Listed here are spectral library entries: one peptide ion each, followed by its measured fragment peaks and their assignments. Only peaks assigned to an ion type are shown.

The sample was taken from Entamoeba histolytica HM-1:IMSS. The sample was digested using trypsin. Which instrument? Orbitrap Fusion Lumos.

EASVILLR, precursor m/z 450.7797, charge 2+
102.055 (140) "a1"
158.092 (23) "y1-17"
159.113 (266) "internal-SV-28"
173.092 (314) "a2"
175.119 (291) "y1"
183.076 (153) "b2-18"
185.165 (50) "internal-VI-28"
187.107 (84) "internal-SV"
199.180 (49) "internal-IL-28"
201.087 (107) "b2"
213.160 (24) "internal-VI"
227.175 (54) "internal-IL"
257.689 (24) "y4^2"
270.108 (129) "b3-18"
271.176 (72) "y2-17"
288.119 (34) "b3"
288.203 (191) "y2"
369.177 (123) "b4-18"
384.260 (42) "y3-17"
401.287 (570) "y3"
482.261 (21) "b5-18"
497.345 (19) "y4-17"
514.371 (999) "y4"
613.439 (210) "y5"
700.470 (502) "y6"
771.507 (58) "y7"
ID confidence: high

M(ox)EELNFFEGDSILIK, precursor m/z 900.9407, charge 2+
201.124 (53) "internal-SI"
213.088 (116) "b2-64"
249.090 (277) "a2"
259.075 (239) "b2-18"
260.197 (200) "y2"
277.085 (723) "b2"
314.207 (51) "internal-SIL"
342.128 (178) "b3-64"
357.177 (78) "internal-ELN"
373.281 (272) "y3"
388.118 (91) "b3-18"
406.128 (999) "b3"
449.167 (77) "internal-FEGD"
455.216 (52) "b4-64"
486.366 (94) "y4"
519.214 (180) "b4"
573.397 (210) "y5"
616.232 (65) "b5-17"
633.257 (72) "b5"
716.327 (60) "b6-64"
745.445 (339) "y7"
780.322 (96) "b6"
856.476 (52) "y8-18"
874.489 (288) "y8"
1021.554 (497) "y9"
1168.623 (387) "y10"
1265.644 (59) "y11-17"
1282.670 (397) "y11"
1395.758 (150) "y12"
1396.758 (165) "y12 13C"
1507.781 (51) "y13-17"
1524.799 (115) "y13"
ID confidence: high

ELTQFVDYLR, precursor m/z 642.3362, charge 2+
136.076 (454) "imm Y"
175.119 (320) "y1"
212.103 (114) "internal-TQ-18"
215.139 (779) "a2"
225.124 (155) "b2-18"
230.113 (286) "internal-TQ"
243.134 (267) "b2"
288.203 (65) "y2"
325.187 (108) "internal-LTQ-18"
326.171 (123) "b3-18"
343.197 (72) "internal-LTQ"
362.172 (58) "internal-FVD"
377.181 (60) "internal-TQF"
451.266 (368) "y3"
454.231 (132) "b4-18"
461.744 (86) "y7-18^2"
566.293 (395) "y4"
665.362 (574) "y5"
812.429 (999) "y6"
923.459 (222) "y7-17"
940.489 (290) "y7"
1041.535 (454) "y8"
ID confidence: high

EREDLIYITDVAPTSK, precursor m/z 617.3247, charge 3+
171.077 (73) "internal-TS-18"
187.144 (59) "internal-IT-28"
189.087 (92) "internal-TS"
197.128 (73) "internal-IT-18"
215.139 (67) "internal-IT"
217.082 (105) "internal-TD"
234.145 (166) "y2"
286.139 (85) "internal-DVA"
316.150 (82) "internal-TDV"
335.193 (60) "y3"
357.177 (244) "internal-APTS"
414.234 (112) "y4-18"
432.246 (794) "y4"
485.274 (63) "y5-18"
503.282 (372) "y5"
530.220 (256) "b4"
602.351 (237) "y6"
643.304 (586) "b5"
717.377 (341) "y7"
728.394 (136) "a6"
756.388 (999) "b6"
818.425 (717) "y8"
891.457 (197) "a7"
919.451 (927) "b7"
931.508 (148) "y9"
1004.540 (89) "a8"
1032.534 (107) "b8"
1094.569 (79) "y10"
1248.611 (77) "b10"
ID confidence: high

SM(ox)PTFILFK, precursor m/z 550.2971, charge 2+
120.081 (826) "imm F"
129.102 (405) "y1-18"
130.086 (179) "y1-17"
147.113 (413) "y1"
171.077 (140) "b2-64"
235.075 (547) "b2"
294.181 (172) "y2"
328.165 (219) "internal-PTF-18"
346.176 (349) "internal-PTF"
374.244 (88) "internal-FIL"
407.265 (203) "y3"
433.263 (130) "y7^2"
459.261 (479) "internal-PTFI"
520.349 (99) "y4"
572.345 (253) "internal-PTFIL"
667.417 (161) "y5"
719.413 (85) "internal-PTFILF"
768.467 (123) "y6"
847.503 (62) "y7-18"
865.516 (999) "y7"
ID confidence: high